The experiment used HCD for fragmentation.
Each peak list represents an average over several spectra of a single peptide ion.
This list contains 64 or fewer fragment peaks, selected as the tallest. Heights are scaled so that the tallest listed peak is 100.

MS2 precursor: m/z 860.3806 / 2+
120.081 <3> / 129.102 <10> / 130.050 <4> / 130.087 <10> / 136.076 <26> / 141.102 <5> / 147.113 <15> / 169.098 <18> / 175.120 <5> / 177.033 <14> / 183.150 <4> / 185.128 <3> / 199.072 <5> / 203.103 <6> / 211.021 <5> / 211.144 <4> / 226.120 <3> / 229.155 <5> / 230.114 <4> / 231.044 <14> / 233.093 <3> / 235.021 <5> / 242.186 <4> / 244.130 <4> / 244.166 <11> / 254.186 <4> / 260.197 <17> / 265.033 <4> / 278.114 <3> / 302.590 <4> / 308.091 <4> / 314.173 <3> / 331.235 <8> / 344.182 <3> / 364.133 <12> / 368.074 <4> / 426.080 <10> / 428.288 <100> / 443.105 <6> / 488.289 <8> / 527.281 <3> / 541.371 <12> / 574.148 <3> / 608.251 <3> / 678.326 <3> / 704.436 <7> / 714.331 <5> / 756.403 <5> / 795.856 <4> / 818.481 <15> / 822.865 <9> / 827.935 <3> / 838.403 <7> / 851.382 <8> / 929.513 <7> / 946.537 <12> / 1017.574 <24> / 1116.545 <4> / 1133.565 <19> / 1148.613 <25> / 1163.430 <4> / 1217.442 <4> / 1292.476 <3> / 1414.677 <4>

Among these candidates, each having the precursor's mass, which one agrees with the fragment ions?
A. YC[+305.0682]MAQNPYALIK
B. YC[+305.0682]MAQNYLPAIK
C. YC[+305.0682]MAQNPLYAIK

Answer: B
Series b and y, matched ions: 7 for A, 11 for B and 8 for C.

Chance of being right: 0.99
Fragment assignments: y1-H2O = 129.102; y1-NH3 = 130.087; imm. Y = 136.076; PA-CO internal = 141.102; y1 = 147.113; PA internal = 169.098; LP-CO internal = 183.150; AI internal = 185.128; LP internal = 211.144; y2-H2O = 242.186; y2 = 260.197; NY internal = 278.114; y3 = 331.235; y4 = 428.288; y5 = 541.371; y6 = 704.436; y7 = 818.481; p-H2O++ = 851.382; y8-NH3 = 929.513; y8 = 946.537; y9 = 1017.574; y10 = 1148.613; b8 = 1292.476